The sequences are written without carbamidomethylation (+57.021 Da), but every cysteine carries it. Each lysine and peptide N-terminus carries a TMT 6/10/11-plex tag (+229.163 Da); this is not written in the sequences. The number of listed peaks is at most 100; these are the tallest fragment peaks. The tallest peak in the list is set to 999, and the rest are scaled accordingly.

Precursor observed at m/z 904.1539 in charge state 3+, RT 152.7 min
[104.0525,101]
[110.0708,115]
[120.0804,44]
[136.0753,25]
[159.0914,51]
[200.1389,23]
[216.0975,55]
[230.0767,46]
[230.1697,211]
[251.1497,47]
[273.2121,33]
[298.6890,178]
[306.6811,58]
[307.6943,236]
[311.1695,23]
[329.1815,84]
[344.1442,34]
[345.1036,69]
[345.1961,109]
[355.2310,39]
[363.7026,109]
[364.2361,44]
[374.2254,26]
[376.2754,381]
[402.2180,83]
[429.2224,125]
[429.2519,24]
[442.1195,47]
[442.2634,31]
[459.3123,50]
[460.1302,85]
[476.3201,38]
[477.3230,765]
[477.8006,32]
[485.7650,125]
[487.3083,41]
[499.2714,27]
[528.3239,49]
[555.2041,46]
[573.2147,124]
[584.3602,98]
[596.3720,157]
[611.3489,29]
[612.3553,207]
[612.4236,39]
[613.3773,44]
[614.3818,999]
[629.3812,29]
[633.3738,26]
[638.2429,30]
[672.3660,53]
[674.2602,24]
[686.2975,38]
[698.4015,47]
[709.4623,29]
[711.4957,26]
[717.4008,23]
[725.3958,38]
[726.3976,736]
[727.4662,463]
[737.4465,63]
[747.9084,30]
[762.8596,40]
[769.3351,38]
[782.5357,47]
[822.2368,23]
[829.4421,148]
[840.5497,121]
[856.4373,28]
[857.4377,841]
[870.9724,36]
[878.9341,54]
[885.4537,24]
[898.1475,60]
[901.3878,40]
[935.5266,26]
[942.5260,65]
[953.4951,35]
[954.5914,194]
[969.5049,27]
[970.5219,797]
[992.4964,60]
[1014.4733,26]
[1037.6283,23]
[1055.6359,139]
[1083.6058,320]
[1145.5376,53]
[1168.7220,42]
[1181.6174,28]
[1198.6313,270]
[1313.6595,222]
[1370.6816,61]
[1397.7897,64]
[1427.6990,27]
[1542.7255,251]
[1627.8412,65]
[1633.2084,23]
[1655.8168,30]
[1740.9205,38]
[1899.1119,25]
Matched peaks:
376.2754  y1
477.3230  y2
614.3818  y3
307.6943  y3++
727.4662  y4
364.2361  y4++
840.5497  y5
954.5914  y6
477.8006  y6++
1055.6359  y7
528.3239  y7++
1168.7220  y8
1397.7897  y11
1627.8412  y13
1740.9205  y14
870.9724  y14++
345.1961  b1
402.2180  b2
499.2714  b3
612.3553  b4
726.3976  b5
857.4377  b6
970.5219  b7
1083.6058  b8
1198.6313  b9
1313.6595  b10
1370.6816  b11
1427.6990  b12
1542.7255  b13
1655.8168  b14
459.3123  y2-H2O
596.3720  y3-H2O
298.6890  y3-H2O++
355.2310  y4-H2O++
1037.6283  y7-H2O
633.3738  y9-H2O++
747.9084  y12-H2O++
953.4951  b7-NH3
374.2254  a2
584.3602  a4
698.4015  a5
829.4421  a6
942.5260  a7
898.1475  precursor-H2O+++
216.0975  int TN
230.0767  int DGG
251.1497  int IH
311.1695  int LTN-H2O
329.1815  int LTN
344.1442  int LDD
345.1036  int DDGG
442.2634  int LTNL
104.0525  M immonium
110.0708  H immonium
230.1697  tag ion
Proposed sequence: DGPLNMILDDGGDLTNLIHTK - 0.99
Modifications: only the fixed ones | Molecular formula: C112[13C]8H198N28[15N]2O38S | Error: -0.5 ppm | Measured neutral mass: 2709.440 Da | Residues whose order the peaks leave open: none

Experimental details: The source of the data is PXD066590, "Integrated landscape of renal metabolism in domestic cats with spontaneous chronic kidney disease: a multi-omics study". Sample origin: Felis catus. Experimental condition: material: kidney medulla. Protein digestion was performed with trypsin. Tandem mass spectra were obtained on Orbitrap Fusion Lumos.